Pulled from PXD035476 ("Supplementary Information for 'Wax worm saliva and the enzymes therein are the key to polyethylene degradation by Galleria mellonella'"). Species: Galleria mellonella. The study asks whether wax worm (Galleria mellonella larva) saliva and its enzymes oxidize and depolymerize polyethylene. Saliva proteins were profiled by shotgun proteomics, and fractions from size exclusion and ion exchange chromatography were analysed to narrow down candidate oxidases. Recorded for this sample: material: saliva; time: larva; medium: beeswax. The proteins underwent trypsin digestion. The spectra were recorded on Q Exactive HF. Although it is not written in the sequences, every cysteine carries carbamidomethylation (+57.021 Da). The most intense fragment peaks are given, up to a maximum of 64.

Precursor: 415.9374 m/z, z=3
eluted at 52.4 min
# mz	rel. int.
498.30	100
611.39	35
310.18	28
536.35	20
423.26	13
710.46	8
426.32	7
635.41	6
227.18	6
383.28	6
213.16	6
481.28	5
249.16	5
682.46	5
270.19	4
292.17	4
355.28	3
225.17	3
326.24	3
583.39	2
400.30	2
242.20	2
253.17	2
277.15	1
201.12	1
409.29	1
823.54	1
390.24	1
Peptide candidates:
1. RLLDIVLLYK [99%]
Modified residues: none
Molecular formula: C60H104N14O14
Theoretical neutral mass: 1244.7856 Da
Precursor error: +3.8 ppm
Share of listed intensity explained: 95%
Backbone bonds with an ion: 7 of 9
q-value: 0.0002
Protein match: Basic juvenile hormone-suppressible protein 2-like (LOC113516016, A0A6J1WMG8)
Order not fixed by the main ion series: R1-L2, Y9-K10
Interpreted peaks: 213.16 internal-IV, 227.18 internal-LL, 242.20 a2+, 249.16 internal-LY-CO, 253.17 b2-NH3+, 270.19 b2+, 277.15 internal-LY, 292.17 y2-H2O+, 310.18 y2+, 326.24 internal-IVL, 355.28 a3+, 383.28 b3+, 390.24 internal-LLY, 423.26 y3+, 481.28 b4-NH3+, 498.30 b4+, 536.35 y4+, 583.39 a5+, 611.39 b5+, 635.41 y5+, 682.46 a6+, 710.46 b6+, 823.54 b7+